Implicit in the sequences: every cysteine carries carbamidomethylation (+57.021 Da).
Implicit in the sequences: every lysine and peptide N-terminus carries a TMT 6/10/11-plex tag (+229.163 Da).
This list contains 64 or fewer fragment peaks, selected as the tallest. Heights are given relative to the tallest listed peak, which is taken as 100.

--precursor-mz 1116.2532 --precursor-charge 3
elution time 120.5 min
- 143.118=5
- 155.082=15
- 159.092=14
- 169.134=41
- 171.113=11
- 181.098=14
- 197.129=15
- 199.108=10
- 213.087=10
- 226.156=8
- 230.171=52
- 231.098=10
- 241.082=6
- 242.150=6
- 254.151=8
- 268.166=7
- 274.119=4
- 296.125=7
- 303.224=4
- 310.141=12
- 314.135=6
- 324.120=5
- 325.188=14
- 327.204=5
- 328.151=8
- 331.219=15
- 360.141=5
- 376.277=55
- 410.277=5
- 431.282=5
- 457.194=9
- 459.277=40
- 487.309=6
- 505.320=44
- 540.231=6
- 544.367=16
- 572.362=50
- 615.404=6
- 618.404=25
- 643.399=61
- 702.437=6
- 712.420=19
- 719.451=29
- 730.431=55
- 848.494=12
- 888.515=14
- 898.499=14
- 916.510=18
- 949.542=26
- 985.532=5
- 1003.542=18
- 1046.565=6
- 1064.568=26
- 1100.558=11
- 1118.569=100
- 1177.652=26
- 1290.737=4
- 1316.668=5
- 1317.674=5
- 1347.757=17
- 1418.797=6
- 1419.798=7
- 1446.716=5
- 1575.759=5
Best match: TQLASWSDPTEETGPVAGILDTETLEK, very strong, 99%
Error: +4.3 ppm | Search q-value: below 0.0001 | From protein: Plectin (Plec, Q9QXS1) | Taxon: Mus musculus | Neutral mass: 3345.738 Da
Assignments: int VA-CO at 143.12, int GP at 155.08, imm(W) at 159.09, int PV-CO at 169.13, int VA at 171.11, int PT-H2O at 181.10, int PV at 197.13, int PT at 199.11, int DP at 213.09, intact tag at 230.17, int TE at 231.10, int QL at 242.15, int GPV at 254.15, int PVA at 268.17, int SW at 274.12, int DPT-H2O at 296.13, a1 at 303.22, int PTE-H2O at 310.14, int DPT at 314.14, int GPVA at 325.19, int PTE at 328.15, b1 at 331.22, int TEE at 360.14, y1 at 376.28, a2 at 431.28, int PTEE at 457.19, b2 at 459.28, y2-H2O at 487.31, y2 at 505.32, a3 at 544.37, b3 at 572.36, a4 at 615.40, y3 at 618.40, b4 at 643.40, a5 at 702.44, b5-H2O at 712.42, y4 at 719.45, b5 at 730.43, y5 at 848.49, a6 at 888.52, b6-H2O at 898.50, b6 at 916.51, y6 at 949.54, b7-H2O at 985.53, b7 at 1003.54, y7-H2O at 1046.57, y7 at 1064.57, b8-H2O at 1100.56, b8 at 1118.57, y8 at 1177.65, y9 at 1290.74, b10 at 1316.67, b10 isotope at 1317.67, y10 at 1347.76, y11 at 1418.80, y11 isotope at 1419.80

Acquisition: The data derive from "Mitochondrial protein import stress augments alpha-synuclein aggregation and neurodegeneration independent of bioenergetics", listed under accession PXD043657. Sample from Mus musculus. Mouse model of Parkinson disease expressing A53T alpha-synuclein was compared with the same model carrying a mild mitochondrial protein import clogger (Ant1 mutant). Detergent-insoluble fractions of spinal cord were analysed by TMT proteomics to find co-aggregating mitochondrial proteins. The sample: material: spinal cord, Triton X-100 insoluble fraction; extract: 0.5% Triton X-100 insoluble fraction. The digesting enzyme was trypsin. Instrument = Orbitrap Fusion Lumos.